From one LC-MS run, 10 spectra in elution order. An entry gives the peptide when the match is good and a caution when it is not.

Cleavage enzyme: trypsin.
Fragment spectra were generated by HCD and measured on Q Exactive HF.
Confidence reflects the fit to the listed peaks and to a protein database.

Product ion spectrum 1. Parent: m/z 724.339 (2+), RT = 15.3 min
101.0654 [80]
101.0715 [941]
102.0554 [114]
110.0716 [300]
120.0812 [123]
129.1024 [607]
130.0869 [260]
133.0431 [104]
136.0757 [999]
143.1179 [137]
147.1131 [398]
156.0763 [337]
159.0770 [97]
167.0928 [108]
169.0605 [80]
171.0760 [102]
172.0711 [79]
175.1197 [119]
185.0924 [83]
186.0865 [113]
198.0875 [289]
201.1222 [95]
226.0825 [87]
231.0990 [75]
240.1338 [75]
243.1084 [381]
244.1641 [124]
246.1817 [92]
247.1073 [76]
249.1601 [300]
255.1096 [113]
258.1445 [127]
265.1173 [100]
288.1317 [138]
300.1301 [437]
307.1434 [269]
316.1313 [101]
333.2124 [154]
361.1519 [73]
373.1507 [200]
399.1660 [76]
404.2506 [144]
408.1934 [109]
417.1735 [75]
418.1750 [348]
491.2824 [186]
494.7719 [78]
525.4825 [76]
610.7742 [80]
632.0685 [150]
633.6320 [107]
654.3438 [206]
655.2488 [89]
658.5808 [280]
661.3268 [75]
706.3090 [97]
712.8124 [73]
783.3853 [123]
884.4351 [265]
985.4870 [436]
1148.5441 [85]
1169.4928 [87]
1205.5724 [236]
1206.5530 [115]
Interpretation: (cam)-ANGYTTEYSASVK, 0.70; alternatively something unlisted, 0.30
Fragment matches: {"101.0715": "a1", "102.0554": "Imm-E", "129.1024": "y1-H2O", "130.0869": "y1-NH3", "136.0757": "Imm-Y", "147.1131": "y1", "159.0770": "internal SA", "172.0711": "internal NG", "226.0825": "b2-NH3", "231.0990": "internal TE", "240.1338": "internal ASV-H2O", "243.1084": "b2", "246.1817": "y2", "247.1073": "internal YT-H2O", "258.1445": "internal ASV", "265.1173": "internal YT", "300.1301": "b3", "333.2124": "y3", "404.2506": "y4", "491.2824": "y5", "654.3438": "y6", "783.3853": "y7", "884.4351": "y8", "985.4870": "y9", "1148.5441": "y10", "1205.5724": "y11"}

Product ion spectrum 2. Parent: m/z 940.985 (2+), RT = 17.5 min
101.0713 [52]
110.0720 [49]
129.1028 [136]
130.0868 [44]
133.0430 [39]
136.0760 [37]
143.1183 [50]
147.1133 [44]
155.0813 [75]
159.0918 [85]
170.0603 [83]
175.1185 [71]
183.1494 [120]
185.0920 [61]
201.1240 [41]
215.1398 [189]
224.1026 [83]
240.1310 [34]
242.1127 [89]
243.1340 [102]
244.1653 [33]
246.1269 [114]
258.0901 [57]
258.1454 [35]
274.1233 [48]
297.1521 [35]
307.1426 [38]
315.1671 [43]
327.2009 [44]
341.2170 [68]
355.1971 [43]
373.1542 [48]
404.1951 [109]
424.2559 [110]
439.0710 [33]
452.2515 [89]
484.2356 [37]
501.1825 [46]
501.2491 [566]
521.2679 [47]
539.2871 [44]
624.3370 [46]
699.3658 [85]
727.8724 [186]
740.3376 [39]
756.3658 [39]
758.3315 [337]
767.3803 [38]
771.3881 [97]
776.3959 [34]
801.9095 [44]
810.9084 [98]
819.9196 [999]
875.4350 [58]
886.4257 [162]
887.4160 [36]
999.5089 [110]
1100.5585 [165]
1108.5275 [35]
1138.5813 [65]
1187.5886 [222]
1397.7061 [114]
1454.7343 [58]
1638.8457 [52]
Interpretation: LEPSGPISTIKPC(cam)PPC(cam)K, 0.75; alternatively something unlisted, 0.25
Fragment matches: {"129.1028": "y1-H2O", "130.0868": "y1-NH3", "133.0430": "Imm-C(cam)", "147.1133": "y1", "155.0813": "internal GP", "185.0920": "internal PS", "201.1240": "internal IS", "215.1398": "a2", "224.1026": "internal PSG-H2O", "242.1127": "internal PSG", "243.1340": "b2", "258.0901": "internal PC(cam)", "307.1426": "y2", "355.1971": "internal SGPI", "404.1951": "y3", "452.2515": "internal PSGPI", "484.2356": "b5", "501.2491": "y4", "699.3658": "y12²⁺", "727.8724": "y13²⁺", "758.3315": "y6", "771.3881": "y14²⁺", "810.9084": "y15-H2O²⁺", "819.9196": "y15²⁺", "875.4350": "y16-H2O²⁺", "886.4257": "y7", "999.5089": "y8", "1100.5585": "y9", "1187.5886": "y10", "1397.7061": "y12", "1454.7343": "y13", "1638.8457": "y15"}

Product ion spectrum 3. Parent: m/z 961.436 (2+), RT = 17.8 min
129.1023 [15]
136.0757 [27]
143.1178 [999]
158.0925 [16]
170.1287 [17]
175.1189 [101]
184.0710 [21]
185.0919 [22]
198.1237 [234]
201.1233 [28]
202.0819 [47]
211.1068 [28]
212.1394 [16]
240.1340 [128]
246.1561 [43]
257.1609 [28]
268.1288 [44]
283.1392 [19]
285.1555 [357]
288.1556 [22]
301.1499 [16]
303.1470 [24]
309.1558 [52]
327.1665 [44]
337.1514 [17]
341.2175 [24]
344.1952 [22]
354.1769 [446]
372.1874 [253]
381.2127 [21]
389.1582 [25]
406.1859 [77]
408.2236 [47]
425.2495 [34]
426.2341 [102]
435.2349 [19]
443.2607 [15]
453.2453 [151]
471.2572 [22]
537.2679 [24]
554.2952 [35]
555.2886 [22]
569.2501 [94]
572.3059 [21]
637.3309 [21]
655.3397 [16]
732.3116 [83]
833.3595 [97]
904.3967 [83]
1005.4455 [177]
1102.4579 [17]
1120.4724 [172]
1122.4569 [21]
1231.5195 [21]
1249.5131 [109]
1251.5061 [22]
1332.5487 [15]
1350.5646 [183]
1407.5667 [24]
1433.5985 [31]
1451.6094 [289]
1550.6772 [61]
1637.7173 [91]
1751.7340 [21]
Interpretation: (cam)-LNSVTTEDTATYYC(cam)AR, 0.65; alternatively something unlisted, 0.35
Fragment matches: {"136.0757": "Imm-Y", "143.1178": "a1", "158.0925": "y1-NH3", "175.1189": "y1", "184.0710": "internal NS-H2O", "201.1233": "internal VT", "202.0819": "internal NS", "246.1561": "y2", "257.1609": "a2", "268.1288": "b2-NH3", "283.1392": "internal NSV-H2O", "285.1555": "b2", "288.1556": "internal SVT", "301.1499": "internal NSV", "344.1952": "a3", "354.1769": "b3-H2O", "372.1874": "b3", "389.1582": "y3-NH3", "406.1859": "y3", "443.2607": "a4", "453.2453": "b4-H2O", "471.2572": "b4", "554.2952": "b5-H2O", "569.2501": "y4", "572.3059": "b5", "655.3397": "b6-H2O", "732.3116": "y5", "833.3595": "y6", "904.3967": "y7", "1005.4455": "y8", "1102.4579": "y9-H2O", "1120.4724": "y9", "1249.5131": "y10", "1332.5487": "y11-H2O", "1350.5646": "y11", "1433.5985": "y12-H2O", "1451.6094": "y12", "1550.6772": "y13", "1637.7173": "y14"}

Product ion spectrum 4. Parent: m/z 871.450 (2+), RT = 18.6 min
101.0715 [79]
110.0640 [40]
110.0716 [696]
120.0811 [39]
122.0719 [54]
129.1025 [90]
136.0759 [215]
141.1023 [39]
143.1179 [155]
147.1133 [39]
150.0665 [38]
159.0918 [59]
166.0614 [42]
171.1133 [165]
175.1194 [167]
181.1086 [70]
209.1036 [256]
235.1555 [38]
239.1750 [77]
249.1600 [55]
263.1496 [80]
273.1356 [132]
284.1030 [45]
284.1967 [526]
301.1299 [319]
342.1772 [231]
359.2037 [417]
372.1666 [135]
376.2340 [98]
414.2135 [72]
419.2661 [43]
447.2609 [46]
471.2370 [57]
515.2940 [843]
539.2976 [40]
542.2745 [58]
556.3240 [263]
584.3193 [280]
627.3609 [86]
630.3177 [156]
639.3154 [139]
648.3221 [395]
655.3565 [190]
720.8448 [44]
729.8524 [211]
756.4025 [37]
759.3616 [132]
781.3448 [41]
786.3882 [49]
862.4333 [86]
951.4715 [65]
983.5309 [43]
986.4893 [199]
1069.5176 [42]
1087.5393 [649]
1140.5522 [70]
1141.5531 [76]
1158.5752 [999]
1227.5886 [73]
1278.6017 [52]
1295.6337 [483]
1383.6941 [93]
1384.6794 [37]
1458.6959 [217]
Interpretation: unassigned

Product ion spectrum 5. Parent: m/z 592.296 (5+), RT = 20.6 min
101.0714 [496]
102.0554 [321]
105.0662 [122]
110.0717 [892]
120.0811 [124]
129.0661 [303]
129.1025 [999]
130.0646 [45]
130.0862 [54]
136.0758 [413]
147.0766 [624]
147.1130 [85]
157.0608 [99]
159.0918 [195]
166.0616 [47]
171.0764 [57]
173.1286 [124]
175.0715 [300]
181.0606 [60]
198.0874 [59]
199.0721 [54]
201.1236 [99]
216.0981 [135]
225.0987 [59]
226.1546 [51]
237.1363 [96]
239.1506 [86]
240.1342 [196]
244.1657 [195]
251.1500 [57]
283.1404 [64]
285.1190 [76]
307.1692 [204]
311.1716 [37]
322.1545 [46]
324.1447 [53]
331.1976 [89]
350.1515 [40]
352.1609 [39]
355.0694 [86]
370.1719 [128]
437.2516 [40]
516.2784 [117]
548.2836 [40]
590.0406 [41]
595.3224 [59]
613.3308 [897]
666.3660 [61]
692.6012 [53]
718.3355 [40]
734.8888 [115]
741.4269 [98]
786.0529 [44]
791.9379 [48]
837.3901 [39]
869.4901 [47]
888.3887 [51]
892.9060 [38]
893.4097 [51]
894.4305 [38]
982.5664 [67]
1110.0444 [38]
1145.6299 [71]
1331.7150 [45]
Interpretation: SSQSLVHSN(deam)GNTYLHWYLQKPGQSPK, 0.75; alternatively SSQSLVHSNGN(deam)TYLHWYLQKPGQSPK, 0.15
Fragment matches for the first candidate: {"101.0714": "Imm-Q", "110.0717": "Imm-H", "129.1025": "y1-H2O", "130.0862": "y1-NH3", "136.0758": "Imm-Y", "147.0766": "a2", "147.1130": "y1", "157.0608": "b2-H2O", "159.0918": "Imm-W", "173.1286": "internal SL-CO", "175.0715": "b2", "198.0874": "internal SQ-H2O", "201.1236": "internal SL", "216.0981": "internal SQ", "225.0987": "internal HS", "226.1546": "y2-H2O", "237.1363": "internal VH", "244.1657": "y2", "251.1500": "internal LH", "283.1404": "internal PGQ", "285.1190": "b3-H2O", "307.1692": "y6²⁺", "322.1545": "internal WY-CO", "324.1447": "internal HW", "331.1976": "y3", "350.1515": "internal WY", "370.1719": "internal PGQS", "437.2516": "internal SLVH", "516.2784": "y5", "595.3224": "y6-H2O", "613.3308": "y6", "666.3660": "y11²⁺", "734.8888": "y12²⁺", "741.4269": "y7", "786.0529": "y20³⁺", "869.4901": "y8", "982.5664": "y9", "1110.0444": "y19²⁺", "1145.6299": "y10", "1331.7150": "y11"}

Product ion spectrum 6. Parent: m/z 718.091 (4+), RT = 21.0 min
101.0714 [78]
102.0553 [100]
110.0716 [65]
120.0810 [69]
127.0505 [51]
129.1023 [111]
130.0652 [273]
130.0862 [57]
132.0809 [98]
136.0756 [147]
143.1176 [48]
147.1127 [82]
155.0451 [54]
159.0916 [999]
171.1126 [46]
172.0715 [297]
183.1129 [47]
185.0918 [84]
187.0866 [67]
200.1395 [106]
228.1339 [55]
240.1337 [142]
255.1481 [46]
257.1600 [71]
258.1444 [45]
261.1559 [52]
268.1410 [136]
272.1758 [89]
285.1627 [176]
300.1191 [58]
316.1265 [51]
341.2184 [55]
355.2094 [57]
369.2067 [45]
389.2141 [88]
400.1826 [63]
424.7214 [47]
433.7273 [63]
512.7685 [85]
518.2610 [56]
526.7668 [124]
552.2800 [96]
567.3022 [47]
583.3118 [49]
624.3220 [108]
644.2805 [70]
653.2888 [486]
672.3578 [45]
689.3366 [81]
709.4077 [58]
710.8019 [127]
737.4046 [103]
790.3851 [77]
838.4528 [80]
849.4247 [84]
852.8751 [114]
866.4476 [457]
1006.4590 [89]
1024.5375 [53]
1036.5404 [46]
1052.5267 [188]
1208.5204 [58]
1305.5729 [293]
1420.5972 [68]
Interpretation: QRPGQGLEWIGNIDPSDSETHYNQK, 0.75; alternatively something unlisted, 0.25
Fragment matches: {"101.0714": "a1", "102.0553": "Imm-E", "110.0716": "Imm-H", "129.1023": "y1-H2O", "130.0862": "y1-NH3", "136.0756": "Imm-Y", "143.1176": "internal GL-CO", "147.1127": "y1", "159.0916": "Imm-W", "171.1126": "internal GL", "172.0715": "internal GN", "185.0918": "internal PS", "200.1395": "internal NI-CO", "228.1339": "internal NI", "257.1600": "y2-H2O", "258.1444": "y2-NH3", "268.1410": "b2-NH3", "300.1191": "internal DPS", "316.1265": "internal EW", "369.2067": "b7²⁺", "389.2141": "y3", "400.1826": "internal GNID", "424.7214": "b8-H2O²⁺", "433.7273": "b8²⁺", "526.7668": "b9²⁺", "552.2800": "y4", "567.3022": "b5", "583.3118": "b10²⁺", "624.3220": "b6", "644.2805": "y11-H2O²⁺", "653.2888": "y11²⁺", "689.3366": "y5", "709.4077": "a7", "710.8019": "y12²⁺", "737.4046": "b7", "790.3851": "y6", "838.4528": "a8", "849.4247": "b8-NH3", "852.8751": "y15²⁺", "866.4476": "b8", "1006.4590": "y8", "1024.5375": "a9", "1052.5267": "b9", "1208.5204": "y10", "1305.5729": "y11", "1420.5972": "y12"}

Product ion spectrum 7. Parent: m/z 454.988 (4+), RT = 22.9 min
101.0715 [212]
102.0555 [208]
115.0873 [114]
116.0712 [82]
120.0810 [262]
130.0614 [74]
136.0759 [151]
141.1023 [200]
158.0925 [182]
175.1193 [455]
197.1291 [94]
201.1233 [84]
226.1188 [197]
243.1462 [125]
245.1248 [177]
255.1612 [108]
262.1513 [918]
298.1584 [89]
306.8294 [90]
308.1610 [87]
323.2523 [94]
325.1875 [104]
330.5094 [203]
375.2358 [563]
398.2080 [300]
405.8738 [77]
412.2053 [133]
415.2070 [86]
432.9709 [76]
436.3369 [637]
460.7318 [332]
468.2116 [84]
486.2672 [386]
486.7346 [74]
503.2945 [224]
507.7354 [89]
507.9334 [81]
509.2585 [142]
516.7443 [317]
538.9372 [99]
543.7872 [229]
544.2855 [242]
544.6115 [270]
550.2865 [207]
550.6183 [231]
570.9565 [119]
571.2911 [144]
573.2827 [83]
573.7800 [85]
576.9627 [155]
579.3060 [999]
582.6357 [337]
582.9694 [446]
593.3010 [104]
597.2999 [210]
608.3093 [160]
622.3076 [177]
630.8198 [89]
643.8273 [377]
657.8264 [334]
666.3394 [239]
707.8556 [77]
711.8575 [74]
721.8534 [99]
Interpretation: APQVYILPPPAEQLSR and a calcium ion in place of two protons (+37.947 Da), position not fixed by the fragments, 0.40; alternatively something unlisted, 0.60
Fragment matches: {"101.0715": "Imm-Q", "136.0759": "Imm-Y", "141.1023": "a2", "158.0925": "y1-NH3", "175.1193": "y1", "243.1462": "y4-H2O²⁺", "245.1248": "y2-NH3", "262.1513": "y2", "325.1875": "internal PQV", "375.2358": "y3", "486.2672": "y4-NH3", "503.2945": "y4", "507.7354": "y9-H2O²⁺", "516.7443": "y9²⁺", "573.2827": "y10²⁺", "573.7800": "y10²⁺ 13C"}

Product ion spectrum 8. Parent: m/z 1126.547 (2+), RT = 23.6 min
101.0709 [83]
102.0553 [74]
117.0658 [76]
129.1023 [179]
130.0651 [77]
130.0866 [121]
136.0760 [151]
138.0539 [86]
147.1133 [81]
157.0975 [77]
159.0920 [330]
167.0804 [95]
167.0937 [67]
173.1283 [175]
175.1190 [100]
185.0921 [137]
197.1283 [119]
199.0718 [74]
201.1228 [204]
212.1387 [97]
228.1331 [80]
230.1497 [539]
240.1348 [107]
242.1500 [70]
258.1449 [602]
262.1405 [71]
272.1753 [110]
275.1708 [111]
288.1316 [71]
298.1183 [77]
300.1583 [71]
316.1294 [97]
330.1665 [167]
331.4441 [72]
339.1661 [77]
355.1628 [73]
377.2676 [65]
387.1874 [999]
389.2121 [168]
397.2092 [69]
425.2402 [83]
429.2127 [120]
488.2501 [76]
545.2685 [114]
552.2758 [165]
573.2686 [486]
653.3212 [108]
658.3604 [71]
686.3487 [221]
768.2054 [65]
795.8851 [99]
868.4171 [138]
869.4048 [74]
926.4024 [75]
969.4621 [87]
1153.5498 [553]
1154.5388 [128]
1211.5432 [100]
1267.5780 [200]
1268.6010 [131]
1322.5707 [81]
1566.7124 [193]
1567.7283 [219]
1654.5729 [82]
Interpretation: (cam)-SLEWIGEINPSTGGTTYNQK, 0.70; alternatively SLE(cam)WIGEINPSTGGTTYNQK, 0.05; alternatively something unlisted, 0.25
Fragment matches for the first candidate: {"101.0709": "Imm-Q", "102.0553": "Imm-E", "117.0658": "a1", "129.1023": "y1-H2O", "130.0866": "y1-NH3", "136.0760": "Imm-Y", "147.1133": "y1", "157.0975": "internal PS-CO", "159.0920": "Imm-W", "167.0804": "internal PS-H2O", "185.0921": "internal PS", "228.1331": "internal IN", "230.1497": "a2", "240.1348": "b2-H2O", "258.1449": "b2", "275.1708": "y2", "288.1316": "internal EW-CO", "298.1183": "internal EW-H2O", "316.1294": "internal EW", "387.1874": "b3", "389.2121": "y3", "429.2127": "internal LEW", "545.2685": "a4", "552.2758": "y4", "573.2686": "b4", "653.3212": "y5", "686.3487": "b5", "868.4171": "y8", "969.4621": "y9", "1153.5498": "y11", "1267.5780": "y12", "1566.7124": "y15", "1567.7283": "y15 13C"}

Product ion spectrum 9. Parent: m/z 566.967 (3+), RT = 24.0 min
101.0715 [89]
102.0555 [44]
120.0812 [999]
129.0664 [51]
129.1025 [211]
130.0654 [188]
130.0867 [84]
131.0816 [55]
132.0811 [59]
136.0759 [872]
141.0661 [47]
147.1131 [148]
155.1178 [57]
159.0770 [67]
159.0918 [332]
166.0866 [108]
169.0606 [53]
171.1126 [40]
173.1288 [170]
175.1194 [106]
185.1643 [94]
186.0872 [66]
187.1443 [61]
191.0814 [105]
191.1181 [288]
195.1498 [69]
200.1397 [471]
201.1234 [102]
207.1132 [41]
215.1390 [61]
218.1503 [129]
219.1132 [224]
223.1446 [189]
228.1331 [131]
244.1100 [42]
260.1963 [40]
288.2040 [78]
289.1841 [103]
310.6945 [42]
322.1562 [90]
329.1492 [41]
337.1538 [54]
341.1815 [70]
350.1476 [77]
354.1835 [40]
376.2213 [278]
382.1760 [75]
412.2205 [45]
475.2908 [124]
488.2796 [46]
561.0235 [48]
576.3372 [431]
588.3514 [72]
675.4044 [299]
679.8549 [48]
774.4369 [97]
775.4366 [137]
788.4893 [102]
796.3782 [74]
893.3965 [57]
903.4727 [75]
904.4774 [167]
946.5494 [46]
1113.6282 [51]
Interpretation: FAYWGQGTLVTVSAAK, 0.99
Molecular formula: C80H119N19O22
Calculated monoisotopic mass: 1697.8777 Da
Fragment matches: {"101.0715": "Imm-Q", "120.0812": "Imm-F", "129.1025": "y1-H2O", "130.0867": "y1-NH3", "131.0816": "internal GT-CO", "136.0759": "Imm-Y", "141.0661": "internal GT-H2O", "147.1131": "y1", "159.0770": "internal GT", "159.0918": "Imm-W", "186.0872": "internal GQ", "187.1443": "internal TL-CO", "191.1181": "a2", "200.1397": "y2-H2O", "201.1234": "y2-NH3", "215.1390": "internal TL", "218.1503": "y2", "219.1132": "b2", "244.1100": "internal WG", "289.1841": "y3", "322.1562": "internal YW-CO", "350.1476": "internal YW", "354.1835": "a3", "376.2213": "y4", "382.1760": "b3", "475.2908": "y5", "576.3372": "y6", "675.4044": "y7", "788.4893": "y8", "893.3965": "b8-H2O", "946.5494": "y10", "1113.6282": "y12-H2O"}

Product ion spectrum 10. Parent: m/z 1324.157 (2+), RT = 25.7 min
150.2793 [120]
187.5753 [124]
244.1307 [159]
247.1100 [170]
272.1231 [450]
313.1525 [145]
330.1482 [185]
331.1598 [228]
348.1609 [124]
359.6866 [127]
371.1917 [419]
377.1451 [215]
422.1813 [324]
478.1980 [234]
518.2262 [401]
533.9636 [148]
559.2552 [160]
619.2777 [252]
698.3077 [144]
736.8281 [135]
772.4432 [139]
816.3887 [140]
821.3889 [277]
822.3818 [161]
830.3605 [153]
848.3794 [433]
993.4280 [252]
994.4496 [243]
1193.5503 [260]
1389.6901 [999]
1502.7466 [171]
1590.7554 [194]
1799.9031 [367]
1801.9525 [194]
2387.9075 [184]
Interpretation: (carb)-DIVM(ox)TQTPLSLPVSLGDQASISC(cam)R, 0.40; alternatively something unlisted, 0.60
Fragment matches: {"244.1307": "a2", "247.1100": "internal VM(ox)", "272.1231": "b2", "331.1598": "internal TQT", "371.1917": "b3", "377.1451": "internal M(ox)TQ", "422.1813": "y3", "478.1980": "internal M(ox)TQT", "518.2262": "b4", "619.2777": "b5", "821.3889": "y7", "830.3605": "b7-H2O", "848.3794": "b7", "993.4280": "y9", "1193.5503": "y11", "1389.6901": "y13", "1502.7466": "y14", "1799.9031": "y17"}